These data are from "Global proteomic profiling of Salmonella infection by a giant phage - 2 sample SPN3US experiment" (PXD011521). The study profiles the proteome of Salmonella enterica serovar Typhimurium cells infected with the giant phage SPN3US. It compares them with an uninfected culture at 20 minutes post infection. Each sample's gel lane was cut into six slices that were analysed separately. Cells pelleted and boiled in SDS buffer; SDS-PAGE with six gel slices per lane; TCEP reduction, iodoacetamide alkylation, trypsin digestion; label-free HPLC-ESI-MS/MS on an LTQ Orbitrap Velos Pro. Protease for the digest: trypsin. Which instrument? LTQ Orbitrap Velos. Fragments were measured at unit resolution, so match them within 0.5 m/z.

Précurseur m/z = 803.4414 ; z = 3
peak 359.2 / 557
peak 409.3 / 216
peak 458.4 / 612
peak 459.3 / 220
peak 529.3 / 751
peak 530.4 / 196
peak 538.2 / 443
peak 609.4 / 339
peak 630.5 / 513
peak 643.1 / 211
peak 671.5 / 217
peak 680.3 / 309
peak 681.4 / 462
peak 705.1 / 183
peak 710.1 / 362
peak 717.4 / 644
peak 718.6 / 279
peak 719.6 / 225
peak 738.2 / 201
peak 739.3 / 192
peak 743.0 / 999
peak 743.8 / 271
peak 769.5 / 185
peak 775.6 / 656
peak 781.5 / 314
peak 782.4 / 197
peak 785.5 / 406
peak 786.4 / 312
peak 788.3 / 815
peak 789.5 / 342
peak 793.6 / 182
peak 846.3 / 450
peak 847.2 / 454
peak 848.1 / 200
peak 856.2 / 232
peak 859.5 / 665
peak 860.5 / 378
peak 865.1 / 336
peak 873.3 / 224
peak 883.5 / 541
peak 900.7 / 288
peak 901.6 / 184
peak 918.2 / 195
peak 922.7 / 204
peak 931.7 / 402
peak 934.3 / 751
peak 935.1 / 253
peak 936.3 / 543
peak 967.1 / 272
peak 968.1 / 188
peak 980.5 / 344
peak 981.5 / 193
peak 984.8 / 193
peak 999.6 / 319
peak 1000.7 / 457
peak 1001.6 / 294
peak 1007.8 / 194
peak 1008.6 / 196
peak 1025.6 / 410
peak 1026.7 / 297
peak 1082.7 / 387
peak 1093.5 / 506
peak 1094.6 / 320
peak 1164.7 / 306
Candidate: [-17.0265]-QALLEAATQAIAQSGIAASTAVIAR 0.99
Modified residues: cyclisation to pyroglutamate on the N-terminus | Explained intensity: 57% | Precursor neutral mass: 2407.302 Da | Residues the ladder does not order: Q1-L4, Q9-A10, Q13-I16, I23-R25
Fragment assignments: 788.3 is y8, 529.3 is y5, 859.5 is y9, 775.6 is b16^2, 717.4 is y7, 458.4 is y4, 359.2 is y3, 936.3 is y20^2, 630.5 is y6, 1093.5 is b11, 1000.7 is y21^2, 846.3 is b18^2, 538.2 is b5, 1025.6 is b22^2, 931.7 is b20-18^2, 860.5 is y9 13C, 980.5 is b10, 609.4 is b6, 865.1 is y18^2, 1094.6 is b11 13C, 781.5 is b8, 680.3 is b7, 1164.7 is b12, 900.7 is y19^2, 718.6 is y7 13C, 967.1 is b21-18^2, 856.2 is y18-18^2, 459.3 is y4 13C, 409.3 is b4, 782.4 is b8 13C, 530.4 is y5 13C, 981.5 is b10 13C